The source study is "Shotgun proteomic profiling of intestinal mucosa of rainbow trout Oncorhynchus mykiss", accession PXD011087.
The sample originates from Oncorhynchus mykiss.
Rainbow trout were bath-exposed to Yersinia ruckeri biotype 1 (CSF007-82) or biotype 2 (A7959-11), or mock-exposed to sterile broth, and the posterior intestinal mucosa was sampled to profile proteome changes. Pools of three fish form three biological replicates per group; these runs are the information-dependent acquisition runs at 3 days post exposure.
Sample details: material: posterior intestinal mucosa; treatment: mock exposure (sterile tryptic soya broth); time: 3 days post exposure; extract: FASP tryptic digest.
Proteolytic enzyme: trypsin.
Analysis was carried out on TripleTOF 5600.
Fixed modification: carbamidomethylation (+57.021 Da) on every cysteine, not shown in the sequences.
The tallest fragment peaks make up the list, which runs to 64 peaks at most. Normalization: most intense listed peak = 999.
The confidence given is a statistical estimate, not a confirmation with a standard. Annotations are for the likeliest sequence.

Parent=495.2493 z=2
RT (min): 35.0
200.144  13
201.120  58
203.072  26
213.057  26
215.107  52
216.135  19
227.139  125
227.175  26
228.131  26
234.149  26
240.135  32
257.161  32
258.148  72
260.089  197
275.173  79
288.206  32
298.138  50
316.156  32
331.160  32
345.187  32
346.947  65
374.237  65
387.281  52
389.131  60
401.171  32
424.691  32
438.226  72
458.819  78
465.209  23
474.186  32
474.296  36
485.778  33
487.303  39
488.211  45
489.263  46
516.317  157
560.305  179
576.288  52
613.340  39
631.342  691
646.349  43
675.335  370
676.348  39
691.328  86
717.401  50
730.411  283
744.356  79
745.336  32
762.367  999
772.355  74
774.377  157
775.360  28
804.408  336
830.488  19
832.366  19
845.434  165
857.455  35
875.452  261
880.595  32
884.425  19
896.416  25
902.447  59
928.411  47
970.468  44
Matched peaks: 260.089 b3, 288.206 y2, 474.186 b5, 516.317 y4, 613.340 y5-H2O, 631.342 y5, 730.411 y6, 845.434 y7, 902.447 y8
Ranking: {"SGDVDEVLR": 0.99}
Formula: C40H68N12O17
Error: +1.5 ppm
Bond coverage: 6 of 8
Observed mass: 988.484 Da